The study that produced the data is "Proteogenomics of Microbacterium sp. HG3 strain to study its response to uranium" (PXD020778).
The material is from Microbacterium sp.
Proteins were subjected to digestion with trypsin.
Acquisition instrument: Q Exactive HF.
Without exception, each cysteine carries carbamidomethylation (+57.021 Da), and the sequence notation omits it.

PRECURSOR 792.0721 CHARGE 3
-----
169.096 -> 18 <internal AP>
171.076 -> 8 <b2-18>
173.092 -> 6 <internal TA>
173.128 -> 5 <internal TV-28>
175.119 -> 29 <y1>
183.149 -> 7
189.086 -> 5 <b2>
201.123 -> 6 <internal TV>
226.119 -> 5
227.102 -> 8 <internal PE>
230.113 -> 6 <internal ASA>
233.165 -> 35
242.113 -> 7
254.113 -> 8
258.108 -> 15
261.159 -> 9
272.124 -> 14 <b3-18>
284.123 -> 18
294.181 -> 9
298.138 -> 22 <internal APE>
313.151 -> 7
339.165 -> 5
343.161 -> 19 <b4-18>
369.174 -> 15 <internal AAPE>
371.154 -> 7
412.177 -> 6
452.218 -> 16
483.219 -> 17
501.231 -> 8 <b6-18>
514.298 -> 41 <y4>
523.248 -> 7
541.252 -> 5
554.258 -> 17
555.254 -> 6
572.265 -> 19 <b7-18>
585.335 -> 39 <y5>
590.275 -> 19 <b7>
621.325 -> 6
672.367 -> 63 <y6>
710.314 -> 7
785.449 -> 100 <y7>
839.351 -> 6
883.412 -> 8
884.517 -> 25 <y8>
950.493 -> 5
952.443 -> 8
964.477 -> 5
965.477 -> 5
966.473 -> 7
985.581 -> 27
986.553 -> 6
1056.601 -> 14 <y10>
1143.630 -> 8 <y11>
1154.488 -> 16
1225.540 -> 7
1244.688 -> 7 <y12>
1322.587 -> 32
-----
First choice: TSTASAAPEAATATSATVISAPIER (prob. 0.99)
Modified residues: none
Formula: C99H168N28O39
Precursor mass error: -3.3 ppm
Explained intensity: 59%
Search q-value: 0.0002
Neutral mass: 2373.194 Da
Residues the ladder does not order: T1-S2, T3-A7, P8-A13, A16-T17, P22-E24